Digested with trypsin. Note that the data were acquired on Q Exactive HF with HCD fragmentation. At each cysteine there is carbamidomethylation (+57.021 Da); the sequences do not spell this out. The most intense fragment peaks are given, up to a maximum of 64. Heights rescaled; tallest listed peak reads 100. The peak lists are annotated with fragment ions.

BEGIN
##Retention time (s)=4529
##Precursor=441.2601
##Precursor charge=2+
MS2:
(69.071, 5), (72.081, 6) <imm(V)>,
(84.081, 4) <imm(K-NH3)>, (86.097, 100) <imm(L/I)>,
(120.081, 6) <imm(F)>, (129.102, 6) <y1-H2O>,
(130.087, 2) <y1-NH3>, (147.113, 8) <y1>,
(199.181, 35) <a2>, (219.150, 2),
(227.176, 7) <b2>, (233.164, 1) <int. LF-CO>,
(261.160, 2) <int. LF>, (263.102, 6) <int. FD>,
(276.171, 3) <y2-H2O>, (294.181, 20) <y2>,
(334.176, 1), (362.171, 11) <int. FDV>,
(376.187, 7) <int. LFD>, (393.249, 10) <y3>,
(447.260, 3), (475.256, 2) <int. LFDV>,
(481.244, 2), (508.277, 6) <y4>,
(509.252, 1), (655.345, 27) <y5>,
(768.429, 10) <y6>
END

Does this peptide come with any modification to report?
The answer is no.

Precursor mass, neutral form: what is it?
Subtract 1.00728 from the m/z and multiply the result by 2: 880.506 Da.

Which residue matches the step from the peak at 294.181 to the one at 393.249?
Observed 99.068, residue mass 99.068, matched to valine (V).

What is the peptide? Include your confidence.
ILFDVFK, 99%